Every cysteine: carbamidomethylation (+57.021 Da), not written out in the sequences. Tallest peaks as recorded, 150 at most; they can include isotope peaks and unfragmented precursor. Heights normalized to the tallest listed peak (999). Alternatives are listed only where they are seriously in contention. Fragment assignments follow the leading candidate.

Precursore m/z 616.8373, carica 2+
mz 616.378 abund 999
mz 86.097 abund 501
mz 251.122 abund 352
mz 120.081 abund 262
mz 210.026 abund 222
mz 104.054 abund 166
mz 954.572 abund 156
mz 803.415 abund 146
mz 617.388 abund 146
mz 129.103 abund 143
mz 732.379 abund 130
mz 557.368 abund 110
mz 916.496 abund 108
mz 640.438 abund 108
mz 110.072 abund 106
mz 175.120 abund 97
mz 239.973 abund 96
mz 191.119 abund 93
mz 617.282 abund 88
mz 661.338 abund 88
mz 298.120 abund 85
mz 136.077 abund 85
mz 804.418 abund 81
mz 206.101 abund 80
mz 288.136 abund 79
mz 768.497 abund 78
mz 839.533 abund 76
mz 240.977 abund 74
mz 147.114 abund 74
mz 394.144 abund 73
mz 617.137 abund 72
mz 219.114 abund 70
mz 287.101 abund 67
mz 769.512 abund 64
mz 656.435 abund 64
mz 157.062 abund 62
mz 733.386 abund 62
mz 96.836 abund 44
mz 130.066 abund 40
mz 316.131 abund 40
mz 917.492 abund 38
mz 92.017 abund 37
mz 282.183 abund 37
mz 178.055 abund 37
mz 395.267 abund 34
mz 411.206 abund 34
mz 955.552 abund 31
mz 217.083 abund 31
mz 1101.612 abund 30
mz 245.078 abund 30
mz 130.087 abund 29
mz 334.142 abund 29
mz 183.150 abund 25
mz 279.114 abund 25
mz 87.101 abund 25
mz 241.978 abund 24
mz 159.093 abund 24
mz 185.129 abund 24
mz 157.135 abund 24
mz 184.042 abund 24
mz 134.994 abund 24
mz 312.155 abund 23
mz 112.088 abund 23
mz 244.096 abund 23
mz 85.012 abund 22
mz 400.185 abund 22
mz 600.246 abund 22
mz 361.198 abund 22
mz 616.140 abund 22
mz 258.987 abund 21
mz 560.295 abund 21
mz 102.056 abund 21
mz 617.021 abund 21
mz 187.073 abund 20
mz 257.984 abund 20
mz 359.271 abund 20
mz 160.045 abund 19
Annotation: {"86.097": "L/I immonium", "251.122": "a2", "120.081": "F immonium", "104.054": "M immonium", "954.572": "y10", "129.103": "y1-H2O", "640.438": "y6", "768.497": "y8", "839.533": "y9", "147.114": "y1", "394.144": "b3", "282.183": "PAI internal", "395.267": "PAIL internal", "1101.612": "y11", "130.087": "y1-NH3", "334.142": "FDA internal", "279.114": "b2", "87.101": "L/I immonium 13C", "185.129": "AI internal", "157.135": "AI-CO internal", "187.073": "DA internal", "359.271": "y3"}
Leading candidate: MFDAGAPAILVK
Posterior probability: 0.99
Could also be: none close
Molecular formula: C57H93N13O15S; Calculated mass: 1231.6635 Da; Intensity explained: 35%; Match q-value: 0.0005; Precursor neutral mass: 1231.660 Da; Residues whose order the peaks leave open: G5-A6, P7-I9, L10-V11

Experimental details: Proteins were proteolysed with trypsin. The instrument in this experiment was Q Exactive.